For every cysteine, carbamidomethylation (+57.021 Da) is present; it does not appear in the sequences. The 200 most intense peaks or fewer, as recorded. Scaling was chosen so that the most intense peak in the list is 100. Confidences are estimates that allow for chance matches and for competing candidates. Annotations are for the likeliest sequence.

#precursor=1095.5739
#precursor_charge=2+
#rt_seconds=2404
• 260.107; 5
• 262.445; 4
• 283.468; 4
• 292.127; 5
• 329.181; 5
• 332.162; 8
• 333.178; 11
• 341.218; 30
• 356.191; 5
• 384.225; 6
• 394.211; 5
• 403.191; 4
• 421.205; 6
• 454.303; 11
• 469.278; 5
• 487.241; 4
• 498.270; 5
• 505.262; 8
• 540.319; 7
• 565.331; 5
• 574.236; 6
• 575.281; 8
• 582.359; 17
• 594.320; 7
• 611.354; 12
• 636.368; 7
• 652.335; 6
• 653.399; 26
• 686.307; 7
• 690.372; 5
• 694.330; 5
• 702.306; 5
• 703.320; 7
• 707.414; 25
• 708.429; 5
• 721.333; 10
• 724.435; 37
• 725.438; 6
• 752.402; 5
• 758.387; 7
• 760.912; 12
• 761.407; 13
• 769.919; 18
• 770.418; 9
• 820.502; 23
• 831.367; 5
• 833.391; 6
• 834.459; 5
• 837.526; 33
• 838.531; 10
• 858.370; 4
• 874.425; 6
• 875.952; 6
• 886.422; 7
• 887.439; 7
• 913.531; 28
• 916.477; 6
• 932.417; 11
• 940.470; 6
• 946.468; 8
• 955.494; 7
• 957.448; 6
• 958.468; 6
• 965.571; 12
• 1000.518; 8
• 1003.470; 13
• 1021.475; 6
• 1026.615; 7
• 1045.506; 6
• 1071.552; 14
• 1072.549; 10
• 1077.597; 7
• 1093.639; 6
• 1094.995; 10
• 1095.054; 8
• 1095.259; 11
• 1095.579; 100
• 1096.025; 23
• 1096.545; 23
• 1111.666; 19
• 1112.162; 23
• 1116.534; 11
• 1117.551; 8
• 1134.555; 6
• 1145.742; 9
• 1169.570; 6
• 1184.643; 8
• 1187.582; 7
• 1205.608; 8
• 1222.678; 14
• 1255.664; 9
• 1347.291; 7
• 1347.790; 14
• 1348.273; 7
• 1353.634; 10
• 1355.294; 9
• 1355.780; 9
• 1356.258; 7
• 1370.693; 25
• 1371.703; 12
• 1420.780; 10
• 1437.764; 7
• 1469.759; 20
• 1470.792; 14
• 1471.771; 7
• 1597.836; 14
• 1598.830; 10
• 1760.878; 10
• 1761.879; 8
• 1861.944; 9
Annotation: 333.178 = y3 +ISN | 505.262 = y5 +TA | 652.335 = y6 +F | 1353.634 = y12 | 341.218 = b3 +LLN | 454.303 = b4 +L | 582.359 = b5 +Q | 653.399 = b6 +A | 724.435 = b7 +A | 837.526 = b8 +I | 965.571 = b9 +Q | 1093.639 = b10 +Q | 1222.678 = b11 +E | 1437.764 = b13 +SQ | 565.331 = b5-NH3 | 636.368 = b6-NH3 | 707.414 = b7-NH3 | 820.502 = b8-NH3 | 1095.579 = parent++ | 356.191 = internal NLQ | 384.225 = internal LQAA | 469.278 = internal LNLQ | 725.438 = b7 M+1 | 838.531 = b8 M+1
Top hit: LLNLQAAIQQESQTFTAISN
Conf.: 99%
PTMs: none; Formula: C95H156N26O33; Mass error: +0.2 ppm; Explained intensity: 35%; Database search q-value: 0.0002; Protein match: Uncharacterized protein (MXAN_2434, Q1D9L9); Residues: 152-171; Taxon: Myxococcus xanthus; Specificity: one end was not made by the enzyme

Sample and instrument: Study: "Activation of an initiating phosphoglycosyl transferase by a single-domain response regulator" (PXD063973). Species of origin: Myxococcus xanthus DK 1622. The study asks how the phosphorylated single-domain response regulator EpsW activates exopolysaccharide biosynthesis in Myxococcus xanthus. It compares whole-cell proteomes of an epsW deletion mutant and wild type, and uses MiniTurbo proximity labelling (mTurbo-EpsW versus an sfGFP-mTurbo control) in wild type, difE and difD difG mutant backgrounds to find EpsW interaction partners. Sample details: strain: DK1622 background; material: cells. Cleaved with trypsin. These are HCD spectra acquired on Orbitrap Exploris 480.